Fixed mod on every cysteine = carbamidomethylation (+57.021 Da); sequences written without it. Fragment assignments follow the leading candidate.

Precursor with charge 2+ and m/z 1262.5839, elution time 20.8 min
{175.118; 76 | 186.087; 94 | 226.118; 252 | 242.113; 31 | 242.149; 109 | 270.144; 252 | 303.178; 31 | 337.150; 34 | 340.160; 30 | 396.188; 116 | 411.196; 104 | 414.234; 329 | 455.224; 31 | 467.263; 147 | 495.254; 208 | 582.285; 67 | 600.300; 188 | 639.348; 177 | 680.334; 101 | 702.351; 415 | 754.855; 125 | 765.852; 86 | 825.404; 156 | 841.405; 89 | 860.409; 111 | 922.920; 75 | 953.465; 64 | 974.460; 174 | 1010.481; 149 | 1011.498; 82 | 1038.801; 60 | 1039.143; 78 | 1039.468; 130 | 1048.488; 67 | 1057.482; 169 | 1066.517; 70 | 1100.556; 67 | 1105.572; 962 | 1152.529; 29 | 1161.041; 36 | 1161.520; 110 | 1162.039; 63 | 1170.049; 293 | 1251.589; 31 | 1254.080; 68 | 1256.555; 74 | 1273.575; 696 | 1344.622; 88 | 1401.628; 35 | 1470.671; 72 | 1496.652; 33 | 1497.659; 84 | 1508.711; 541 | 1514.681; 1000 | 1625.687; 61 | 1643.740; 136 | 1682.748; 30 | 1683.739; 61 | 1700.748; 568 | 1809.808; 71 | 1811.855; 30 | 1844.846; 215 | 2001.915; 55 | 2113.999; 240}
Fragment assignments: no ion series assigned
Proposed peptide: no confident match

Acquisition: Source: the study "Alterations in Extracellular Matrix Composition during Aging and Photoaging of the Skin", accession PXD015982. This one is from Homo sapiens. Experimental condition: material: skin, inner arm (sun-protected); extract: insoluble ECM fraction (CNBr digest). The digesting enzyme was trypsin. Acquisition was done on LTQ Orbitrap Velos.